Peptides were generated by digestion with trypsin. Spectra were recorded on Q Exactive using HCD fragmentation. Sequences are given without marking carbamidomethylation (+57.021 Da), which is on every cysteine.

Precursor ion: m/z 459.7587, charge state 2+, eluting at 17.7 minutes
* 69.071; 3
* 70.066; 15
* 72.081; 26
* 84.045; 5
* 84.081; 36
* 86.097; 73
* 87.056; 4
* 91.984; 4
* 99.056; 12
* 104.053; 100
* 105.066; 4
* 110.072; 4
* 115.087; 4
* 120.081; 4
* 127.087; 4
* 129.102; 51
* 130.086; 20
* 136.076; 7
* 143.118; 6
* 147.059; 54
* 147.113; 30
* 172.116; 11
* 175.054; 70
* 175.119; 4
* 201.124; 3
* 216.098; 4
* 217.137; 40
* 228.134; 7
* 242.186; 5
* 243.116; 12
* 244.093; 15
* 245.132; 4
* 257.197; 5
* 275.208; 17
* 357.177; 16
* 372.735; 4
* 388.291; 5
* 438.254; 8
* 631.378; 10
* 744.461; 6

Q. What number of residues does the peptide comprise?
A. 7 residues.

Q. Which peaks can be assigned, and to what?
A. {"84.045": "imm E-H2O", "84.081": "imm K-NH3", "86.097": "imm L/I", "87.056": "imm N", "104.053": "imm M", "129.102": "y1-H2O", "130.086": "y1-NH3", "147.059": "a1", "147.113": "y1", "175.054": "b1", "216.098": "int. NE-CO", "228.134": "int. IN", "242.186": "int. IK", "244.093": "int. NE", "257.197": "y2-H2O", "275.208": "y2", "357.177": "int. INE", "372.735": "y6++", "388.291": "y3", "631.378": "y5", "744.461": "y6"}

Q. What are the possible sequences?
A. (carb)-MINEIKK, probability 90%

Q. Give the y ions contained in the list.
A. y1, y2, y3, y5 and y6.

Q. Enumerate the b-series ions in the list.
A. b1.